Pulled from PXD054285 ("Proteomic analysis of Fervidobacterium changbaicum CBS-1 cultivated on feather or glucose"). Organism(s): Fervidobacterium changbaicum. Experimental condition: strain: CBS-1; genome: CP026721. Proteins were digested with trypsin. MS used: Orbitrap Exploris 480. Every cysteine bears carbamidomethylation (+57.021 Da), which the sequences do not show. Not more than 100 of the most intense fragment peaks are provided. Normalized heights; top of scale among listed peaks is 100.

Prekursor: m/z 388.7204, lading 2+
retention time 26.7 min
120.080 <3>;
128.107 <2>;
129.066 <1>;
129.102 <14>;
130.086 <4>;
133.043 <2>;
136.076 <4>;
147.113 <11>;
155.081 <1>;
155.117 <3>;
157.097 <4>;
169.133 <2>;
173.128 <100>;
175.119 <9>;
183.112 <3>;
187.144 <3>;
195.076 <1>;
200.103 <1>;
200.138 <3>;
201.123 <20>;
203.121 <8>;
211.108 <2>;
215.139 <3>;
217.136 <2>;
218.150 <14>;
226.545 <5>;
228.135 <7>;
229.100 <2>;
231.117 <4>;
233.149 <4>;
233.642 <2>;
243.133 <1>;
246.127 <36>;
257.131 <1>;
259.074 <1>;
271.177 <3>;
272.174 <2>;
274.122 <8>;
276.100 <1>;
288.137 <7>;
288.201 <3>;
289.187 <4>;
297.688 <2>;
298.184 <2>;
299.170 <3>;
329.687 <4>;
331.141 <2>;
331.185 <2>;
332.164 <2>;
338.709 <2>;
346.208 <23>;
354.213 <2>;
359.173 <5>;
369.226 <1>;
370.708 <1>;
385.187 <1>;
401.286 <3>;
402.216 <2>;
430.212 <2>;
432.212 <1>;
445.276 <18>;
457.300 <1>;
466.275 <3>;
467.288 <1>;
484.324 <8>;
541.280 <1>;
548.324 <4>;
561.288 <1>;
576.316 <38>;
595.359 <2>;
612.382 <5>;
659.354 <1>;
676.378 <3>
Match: SLMVGAAK, 99%
Calculated mass: 775.4262 Da
Precursor error: +0.0 ppm
Share of listed intensity explained: 65%
Backbone bonds with an ion: 6 of 7
Protein's organism: Fervidobacterium changbaicum
Measured neutral mass: 775.426 Da
Explained peaks: {"a(2)": 173.128, "y(6)": 576.316, "y(4)": 346.208, "b(2)": 201.123, "y(5)": 445.276, "y(1)-H2O": 129.102, "y(2)": 218.150, "y(1)": 147.113, "internal MV-CO": 203.121, "internal VGA": 228.135, "internal MVG": 288.137, "internal MVGA": 359.173, "internal MV": 231.117, "y(3)": 289.187, "y(1)-NH3": 130.086, "internal VG": 157.097, "b(2)-H2O": 183.112, "internal VGAA": 299.170, "y(2)-H2O": 200.138, "y(3)-H2O": 271.177, "b(3)": 332.164, "internal GAA": 200.103, "b(6)-H2O": 541.280, "internal GA": 129.066}